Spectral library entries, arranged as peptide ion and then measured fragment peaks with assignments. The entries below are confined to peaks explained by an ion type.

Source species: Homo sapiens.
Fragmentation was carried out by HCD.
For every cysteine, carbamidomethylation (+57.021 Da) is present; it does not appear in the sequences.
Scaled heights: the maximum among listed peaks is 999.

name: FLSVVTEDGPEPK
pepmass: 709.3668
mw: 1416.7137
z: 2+
peaks:
  120.081: 575  # F immonium
  201.124: 45  # int(LS)
  233.166: 903  # a2
  244.166: 192  # y2
  261.160: 421  # b2
  330.180: 334  # b3-H2O
  348.193: 233  # b3
  429.249: 182  # b4-H2O
  527.284: 489  # y5
  642.314: 143  # y6
  771.358: 187  # y7
  872.399: 694  # y8
  971.471: 670  # y9
  1070.540: 167  # y10
  1157.574: 999  # y11
Confidence in the match: 99%

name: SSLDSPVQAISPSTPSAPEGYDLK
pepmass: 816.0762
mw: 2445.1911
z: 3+
peaks:
  129.103: 104  # y1-H2O
  157.098: 126  # int(SP-CO)
  167.083: 210  # int(SP-H2O)
  175.073: 98  # b2
  185.093: 206  # int(SP)
  260.199: 228  # y2
  270.147: 136  # b3-H2O
  325.189: 205  # int(PVQ)
  355.163: 163  # int(APEG)
  396.226: 159  # int(PVQA)
  403.185: 119  # b4
  411.207: 99  # y7²⁺
  490.218: 125  # b5
  538.770: 401  # y10²⁺
  562.216: 185  # int(PEGYD)
  580.287: 152  # y11-H2O²⁺
  595.313: 156  # y5
  596.343: 153  # int(PVQAIS)
  681.334: 119  # y13²⁺
  814.400: 116  # b8
  821.408: 800  # y7
  867.426: 112  # b9-H2O
  885.436: 204  # b9
  892.446: 184  # y8
  980.508: 194  # b10-H2O
  981.498: 99  # b10-NH3
  998.523: 154  # b10
  1076.533: 999  # y10
  1361.669: 160  # y13
  1448.700: 102  # y14
Confidence in the match: 99%

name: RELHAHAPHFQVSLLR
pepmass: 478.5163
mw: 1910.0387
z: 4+
peaks:
  110.072: 904  # H immonium
  120.081: 934  # F immonium
  175.119: 332  # y1
  207.124: 391  # int(PH-CO)
  209.104: 335  # int(HA)
  235.119: 214  # int(PH)
  268.651: 376  # b4²⁺
  276.134: 188  # int(FQ)
  350.517: 188  # b9³⁺
  372.699: 316  # b6²⁺
  399.238: 253  # b3
  408.218: 436  # b7²⁺
  442.226: 340  # b11³⁺
  456.743: 214  # b8²⁺
  474.012: 213  # precursor-H2O⁴⁺
  474.264: 280  # precursor-NH3⁴⁺
  488.320: 829  # y4
  500.290: 218  # y8²⁺
  525.272: 826  # b9²⁺
  536.294: 340  # b4
  548.817: 159  # y9²⁺
  579.337: 195  # a5
  587.387: 999  # y5
  598.808: 159  # b10²⁺
  607.329: 394  # b5
  698.423: 316  # y6-NH3
  715.445: 594  # y6
  815.427: 450  # b7
  862.515: 288  # y7
  1096.627: 207  # y9
Confidence in the match: 99%